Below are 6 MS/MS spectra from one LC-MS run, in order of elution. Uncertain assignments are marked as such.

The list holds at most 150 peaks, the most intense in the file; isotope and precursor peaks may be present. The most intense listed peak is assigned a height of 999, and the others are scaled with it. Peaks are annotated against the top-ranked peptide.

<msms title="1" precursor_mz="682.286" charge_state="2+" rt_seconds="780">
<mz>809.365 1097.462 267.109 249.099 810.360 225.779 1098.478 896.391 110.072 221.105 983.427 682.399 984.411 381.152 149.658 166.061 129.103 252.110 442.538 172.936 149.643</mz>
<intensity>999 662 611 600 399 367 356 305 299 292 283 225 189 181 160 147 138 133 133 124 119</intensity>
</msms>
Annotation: y7 809.365 | y8 +S 896.391 | y9 +S 983.427 | y10 +N 1097.462 | b2 +EH 267.109 | b3 +N 381.152 | b2-H2O 249.099 | HN internal 252.110 | H immonium 110.072
Leading candidate: EHNSSPGYYD(-18.01)GR
Probability: 35%
Alternatives: -

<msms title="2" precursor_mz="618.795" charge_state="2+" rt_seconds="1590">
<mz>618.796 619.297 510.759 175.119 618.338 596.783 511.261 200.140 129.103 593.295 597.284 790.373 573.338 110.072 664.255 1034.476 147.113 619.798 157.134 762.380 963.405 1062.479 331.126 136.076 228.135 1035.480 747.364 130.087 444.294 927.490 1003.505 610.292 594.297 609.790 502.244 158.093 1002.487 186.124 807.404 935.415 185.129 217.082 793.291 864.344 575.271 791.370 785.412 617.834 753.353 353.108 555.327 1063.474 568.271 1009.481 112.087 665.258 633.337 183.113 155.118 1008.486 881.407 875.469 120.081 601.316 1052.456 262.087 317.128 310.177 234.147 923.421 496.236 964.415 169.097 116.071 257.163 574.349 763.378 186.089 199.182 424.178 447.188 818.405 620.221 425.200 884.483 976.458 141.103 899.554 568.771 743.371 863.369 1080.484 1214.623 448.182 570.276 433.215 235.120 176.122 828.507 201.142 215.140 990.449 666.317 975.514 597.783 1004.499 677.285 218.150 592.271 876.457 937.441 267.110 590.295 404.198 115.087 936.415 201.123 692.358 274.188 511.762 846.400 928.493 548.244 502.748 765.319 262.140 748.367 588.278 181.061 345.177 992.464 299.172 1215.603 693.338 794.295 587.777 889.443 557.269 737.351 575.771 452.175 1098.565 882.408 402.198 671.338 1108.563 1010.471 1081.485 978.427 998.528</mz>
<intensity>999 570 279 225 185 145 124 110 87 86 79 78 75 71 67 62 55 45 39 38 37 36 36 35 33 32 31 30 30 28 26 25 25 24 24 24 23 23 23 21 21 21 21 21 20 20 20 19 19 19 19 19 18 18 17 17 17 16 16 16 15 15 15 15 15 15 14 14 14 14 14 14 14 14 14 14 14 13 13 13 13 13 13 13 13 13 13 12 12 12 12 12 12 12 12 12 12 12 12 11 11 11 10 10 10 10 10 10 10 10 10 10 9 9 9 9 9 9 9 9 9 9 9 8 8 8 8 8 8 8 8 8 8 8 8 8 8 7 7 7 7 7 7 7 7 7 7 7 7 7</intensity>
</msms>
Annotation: no ion series assigned
Leading candidate: unidentified

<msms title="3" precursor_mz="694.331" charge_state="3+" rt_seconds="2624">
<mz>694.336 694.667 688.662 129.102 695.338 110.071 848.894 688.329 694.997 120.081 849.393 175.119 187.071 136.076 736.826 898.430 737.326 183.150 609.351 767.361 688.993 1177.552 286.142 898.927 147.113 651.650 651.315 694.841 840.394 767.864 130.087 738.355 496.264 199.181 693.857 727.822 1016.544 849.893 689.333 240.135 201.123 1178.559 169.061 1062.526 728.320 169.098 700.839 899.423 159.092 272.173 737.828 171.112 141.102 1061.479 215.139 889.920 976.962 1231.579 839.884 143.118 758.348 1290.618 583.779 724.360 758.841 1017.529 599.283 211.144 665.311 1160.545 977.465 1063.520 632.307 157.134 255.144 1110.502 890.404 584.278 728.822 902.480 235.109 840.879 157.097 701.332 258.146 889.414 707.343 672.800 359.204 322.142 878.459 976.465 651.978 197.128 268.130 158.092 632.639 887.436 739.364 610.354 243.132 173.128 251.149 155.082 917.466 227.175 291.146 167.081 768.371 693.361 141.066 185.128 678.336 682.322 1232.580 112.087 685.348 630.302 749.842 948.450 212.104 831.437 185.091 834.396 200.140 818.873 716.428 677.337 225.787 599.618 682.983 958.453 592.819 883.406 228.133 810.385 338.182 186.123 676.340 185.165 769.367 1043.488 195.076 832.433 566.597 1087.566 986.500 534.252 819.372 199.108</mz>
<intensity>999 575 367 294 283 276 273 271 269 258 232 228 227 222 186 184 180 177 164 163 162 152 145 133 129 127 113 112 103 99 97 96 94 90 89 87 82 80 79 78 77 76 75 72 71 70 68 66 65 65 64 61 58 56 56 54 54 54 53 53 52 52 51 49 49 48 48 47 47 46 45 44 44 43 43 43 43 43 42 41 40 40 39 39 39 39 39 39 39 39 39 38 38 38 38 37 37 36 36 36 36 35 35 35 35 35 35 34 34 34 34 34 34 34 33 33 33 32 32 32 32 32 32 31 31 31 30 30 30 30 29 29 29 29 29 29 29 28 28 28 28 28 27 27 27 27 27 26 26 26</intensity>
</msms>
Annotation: no ion series assigned
Leading candidate: no peptide assigned

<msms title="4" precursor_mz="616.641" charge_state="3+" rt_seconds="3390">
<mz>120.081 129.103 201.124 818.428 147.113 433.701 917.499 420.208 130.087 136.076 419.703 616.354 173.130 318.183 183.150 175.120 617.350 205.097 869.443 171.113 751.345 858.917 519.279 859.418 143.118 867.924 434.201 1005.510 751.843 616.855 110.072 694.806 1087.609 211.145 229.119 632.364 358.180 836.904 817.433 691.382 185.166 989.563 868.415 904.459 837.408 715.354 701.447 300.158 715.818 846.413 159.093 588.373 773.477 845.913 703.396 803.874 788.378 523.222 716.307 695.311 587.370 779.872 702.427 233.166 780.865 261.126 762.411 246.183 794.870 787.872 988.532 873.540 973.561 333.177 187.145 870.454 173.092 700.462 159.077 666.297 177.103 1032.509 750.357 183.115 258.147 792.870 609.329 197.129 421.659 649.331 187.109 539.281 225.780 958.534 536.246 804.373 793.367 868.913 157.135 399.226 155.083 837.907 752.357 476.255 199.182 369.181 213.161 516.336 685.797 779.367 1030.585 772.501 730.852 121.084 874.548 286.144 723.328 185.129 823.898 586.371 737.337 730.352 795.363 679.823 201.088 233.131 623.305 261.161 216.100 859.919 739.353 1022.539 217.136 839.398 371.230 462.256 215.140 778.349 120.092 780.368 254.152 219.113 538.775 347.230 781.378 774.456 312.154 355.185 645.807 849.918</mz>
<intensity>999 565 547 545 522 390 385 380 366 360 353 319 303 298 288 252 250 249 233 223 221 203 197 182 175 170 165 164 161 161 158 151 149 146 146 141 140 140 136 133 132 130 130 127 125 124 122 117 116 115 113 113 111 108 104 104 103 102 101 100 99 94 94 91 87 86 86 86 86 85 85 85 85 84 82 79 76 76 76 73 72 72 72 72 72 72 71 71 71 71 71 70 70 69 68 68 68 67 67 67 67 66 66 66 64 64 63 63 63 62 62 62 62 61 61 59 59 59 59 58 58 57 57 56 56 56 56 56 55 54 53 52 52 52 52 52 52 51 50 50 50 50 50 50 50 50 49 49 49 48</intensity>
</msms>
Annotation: y1 +K 147.113 | y2 +V 246.183 | y3 +T 347.230 | y4 +D 462.256 | y5 +F 609.329 | y7 +PY 869.443 | y12^2 739.353 | y14^2 +TV 839.398 | y15^2 +G 867.924 | b2 +LG 171.113 | b4 +TV 371.230 | y1-H2O 129.103 | y1-NH3 130.087 | y11-H2O^2 679.823 | y12-H2O^2 730.352 | y13-H2O^2 779.872 | y15-H2O^2 858.917 | b3-H2O 254.152 | a2 143.118 | GTV internal 258.147 | PYFD internal 523.222 | F immonium 120.081 | Y immonium 136.076 | F immonium iso1 121.084 | y12-H2O^2 iso1 730.852 | y13-H2O^2 iso1 780.368 | y13-H2O^2 iso2 780.865 | y15-H2O^2 iso1 859.418 | y15-H2O^2 iso2 859.919 | y7 iso1 870.454
Leading candidate: LGTVTVQELPYFDTVK + a calcium ion in place of two protons (+37.947 Da) (site open)
Probability: 40%
Alternatives: -

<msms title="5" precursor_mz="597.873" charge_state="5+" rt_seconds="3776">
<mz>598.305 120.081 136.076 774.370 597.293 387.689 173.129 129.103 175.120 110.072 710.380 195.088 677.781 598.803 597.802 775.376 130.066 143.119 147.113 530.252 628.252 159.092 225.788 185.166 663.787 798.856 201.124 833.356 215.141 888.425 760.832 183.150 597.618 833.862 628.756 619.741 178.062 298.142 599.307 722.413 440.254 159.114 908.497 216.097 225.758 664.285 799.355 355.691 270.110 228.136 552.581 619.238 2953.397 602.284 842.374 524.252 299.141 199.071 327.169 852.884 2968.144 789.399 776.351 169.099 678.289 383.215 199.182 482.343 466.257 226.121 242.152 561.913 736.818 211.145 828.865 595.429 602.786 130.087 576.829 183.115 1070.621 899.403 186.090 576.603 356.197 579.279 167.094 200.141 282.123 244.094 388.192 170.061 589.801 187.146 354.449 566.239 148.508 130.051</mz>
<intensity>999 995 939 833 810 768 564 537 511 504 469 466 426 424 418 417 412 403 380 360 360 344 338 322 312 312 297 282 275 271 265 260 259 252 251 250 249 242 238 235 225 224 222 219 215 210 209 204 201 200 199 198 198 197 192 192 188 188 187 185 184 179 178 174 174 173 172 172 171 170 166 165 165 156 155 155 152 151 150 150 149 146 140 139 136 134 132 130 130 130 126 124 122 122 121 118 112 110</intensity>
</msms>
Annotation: y1 +R 175.120 | y3 +HA 383.215 | y4 +M(+15.99) 530.252 | y6 +PF 774.370 | y6^2 387.689 | y7 +N 888.425 | y10^2 +DSL 602.284 | b2 +GH 195.088 | b3 +S 282.123 | b11^2 628.252 | b12^2 +V 677.781 | b14^2 +IE 798.856 | b15^2 +S 842.374 | y4-CH4SO 466.257 | y6-CH4SO 710.380 | y6-CH4SO^2 355.691 | b11-H2O^2 619.238 | b11-NH3^2 619.741 | b15-H2O^2 833.356 | a2 167.094 | H immonium 110.072 | F immonium 120.081 | Y immonium 136.076 | y6^2 iso1 388.192 | y10^2 iso1 602.786 | b11^2 iso1 628.756 | y6 iso1 775.376 | b14^2 iso1 799.355 | b15-H2O^2 iso1 833.862
Leading candidate: GHSYSEIINESVIESVDSLNPFM(+15.99)HAR plus a calcium ion in place of two protons (+37.947 Da), site not determined
Probability: 40%
Alternatives: -

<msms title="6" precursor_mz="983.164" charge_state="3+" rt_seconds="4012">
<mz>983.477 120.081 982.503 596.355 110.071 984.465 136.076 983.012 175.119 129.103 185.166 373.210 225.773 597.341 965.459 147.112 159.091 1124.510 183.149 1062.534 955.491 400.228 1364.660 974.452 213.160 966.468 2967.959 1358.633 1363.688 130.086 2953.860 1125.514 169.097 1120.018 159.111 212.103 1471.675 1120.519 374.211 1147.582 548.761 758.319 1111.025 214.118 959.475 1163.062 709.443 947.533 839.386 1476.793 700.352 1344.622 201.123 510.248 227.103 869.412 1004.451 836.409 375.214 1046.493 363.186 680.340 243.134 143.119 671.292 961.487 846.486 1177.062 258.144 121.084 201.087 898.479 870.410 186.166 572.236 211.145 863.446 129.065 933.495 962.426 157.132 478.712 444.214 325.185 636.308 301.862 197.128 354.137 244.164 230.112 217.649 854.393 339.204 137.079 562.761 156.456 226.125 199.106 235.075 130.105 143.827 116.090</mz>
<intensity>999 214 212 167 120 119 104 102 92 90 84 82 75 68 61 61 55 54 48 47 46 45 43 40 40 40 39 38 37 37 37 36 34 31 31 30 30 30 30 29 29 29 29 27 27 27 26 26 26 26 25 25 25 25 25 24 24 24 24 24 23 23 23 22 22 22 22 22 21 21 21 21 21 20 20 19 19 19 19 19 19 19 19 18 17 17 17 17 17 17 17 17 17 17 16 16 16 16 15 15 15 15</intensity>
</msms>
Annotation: y1 +R 175.119 | y3 +PQ 400.228 | y5 +PV 596.355 | y6 +I 709.443 | y7 +H 846.486 | y8 +T 947.533 | y12 1363.688 | y13 +I 1476.793 | b5 572.236 | b6 +W 758.319 | b10 1124.510 | b10^2 562.761 | b12 +FS 1358.633 | b13 +L 1471.675 | b20^2 1120.018 | b7-H2O 839.386 | b12-NH3^2 671.292 | b20-H2O^2 1111.025 | VPQ internal 325.185 | DTH internal 354.137 | H immonium 110.071 | F immonium 120.081 | W immonium 159.091 | F immonium iso1 121.084 | b20^2 iso1 1120.519 | b10 iso1 1125.514
Leading candidate: RGDNEWVD(-18.01)GIFSLIDSVDTHIPVPQR
Probability: 30%
Alternatives: -

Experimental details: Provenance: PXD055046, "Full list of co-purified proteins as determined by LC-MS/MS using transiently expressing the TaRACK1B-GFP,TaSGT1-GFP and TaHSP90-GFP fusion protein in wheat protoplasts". Organism of origin: Triticum aestivum. Protoplasts harvested 16 h after transfection, lysed, immunoprecipitated on beads, glycine elution; SDS lysis, overnight trypsin digestion, C18 desalting; nanoLC (Easy nLC) Q Exactive LC-MS/MS, data-dependent acquisition. The peptides result from digestion with trypsin. Fragmentation type: HCD.